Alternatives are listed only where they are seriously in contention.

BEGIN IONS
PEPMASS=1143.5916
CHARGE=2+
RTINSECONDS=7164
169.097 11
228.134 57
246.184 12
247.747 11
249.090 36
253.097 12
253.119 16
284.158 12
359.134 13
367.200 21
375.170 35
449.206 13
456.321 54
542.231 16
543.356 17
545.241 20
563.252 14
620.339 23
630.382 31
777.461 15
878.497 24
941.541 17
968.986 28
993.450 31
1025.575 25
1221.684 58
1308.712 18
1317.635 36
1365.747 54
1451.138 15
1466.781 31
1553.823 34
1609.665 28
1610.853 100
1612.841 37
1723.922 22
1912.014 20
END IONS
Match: VQM[Oxidation]TSLGSTGSPVFTFSSPIVK
Certainty: confident
PTMs: oxidation on M3
Chemical formula: C102H164N24O33S
Mass error: +3.2 ppm
Matched intensity: 68%
Backbone bonds with an ion: 16 of 21
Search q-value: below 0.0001
From protein: Nuclear pore complex protein Nup153 (Nup153, E9Q3G8)
Position in protein: 510-531
Organism: Mus musculus
Matched peaks:
1610.853,y16+
1221.684,y11+
228.134,b2+
456.321,y4+
1365.747,y13+
249.090,internal M[Oxidation]T
375.170,b3+
1553.823,y15+
1466.781,y14+
630.382,y6+
1025.575,y9+
878.497,y8+
1723.922,y17+
545.241,b5-H2O+
1912.014,y19+
1308.712,y12+
543.356,y5+
777.461,y7+
563.252,b5+
449.206,internal M[Oxidation]TSL
246.184,y2+

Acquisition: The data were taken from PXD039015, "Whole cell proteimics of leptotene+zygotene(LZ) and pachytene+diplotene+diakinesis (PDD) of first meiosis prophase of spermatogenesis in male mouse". Source species: Mus musculus. Cleaved with trypsin. Fragmentation by HCD; spectra measured on Q Exactive Plus.